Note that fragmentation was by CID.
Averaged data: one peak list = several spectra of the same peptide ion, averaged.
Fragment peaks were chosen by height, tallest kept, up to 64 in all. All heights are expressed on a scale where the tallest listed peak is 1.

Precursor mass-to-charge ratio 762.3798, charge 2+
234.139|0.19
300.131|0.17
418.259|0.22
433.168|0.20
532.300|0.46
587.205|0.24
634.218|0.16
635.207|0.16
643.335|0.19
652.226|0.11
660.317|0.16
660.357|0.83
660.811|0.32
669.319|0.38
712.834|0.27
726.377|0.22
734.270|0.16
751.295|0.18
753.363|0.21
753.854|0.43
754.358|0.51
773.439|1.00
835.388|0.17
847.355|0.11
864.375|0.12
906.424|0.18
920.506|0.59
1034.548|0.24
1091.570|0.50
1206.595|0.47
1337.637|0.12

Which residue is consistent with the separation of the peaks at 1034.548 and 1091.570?
A difference of 57.022 is observed; it matches glycine (G), residue mass 57.021.

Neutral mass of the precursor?
1522.745 Da, found by subtracting 1.00728 from the m/z and multiplying the difference by 2.

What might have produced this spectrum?
VSMDGNFLQNALSK [confident]

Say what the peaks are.
773.439 = y7, 660.357 = y6, 920.506 = y8, 754.358 = p-NH3++ isotope, 1091.570 = y10, 1206.595 = y11, 532.300 = y5, 753.854 = p-NH3++, 669.319 = y12++, 660.811 = y12-NH3++, 712.834 = y13++, 1034.548 = y9, 587.205 = b6-NH3, 418.259 = y4, 753.363 = p-H2O++, 433.168 = b4, 643.335 = y6-NH3, 234.139 = y2, 751.295 = b7, 300.131 = b3-H2O, 734.270 = b7-NH3, 660.317 = y12-H2O++, 1337.637 = y12, 864.375 = b8, 847.355 = b8-NH3

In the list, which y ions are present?
y2, y4, y5, y6, y7, y8, y9, y10, y11, y12 and y13.

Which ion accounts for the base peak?
The ion y7 gives the peak at m/z 773.439; it corresponds to the last 7 residues (LQNALSK), charge 1+.

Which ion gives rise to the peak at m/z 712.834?
m/z 712.834 represents y13++, namely the last 13 residues (SMDGNFLQNALSK), charge 2+.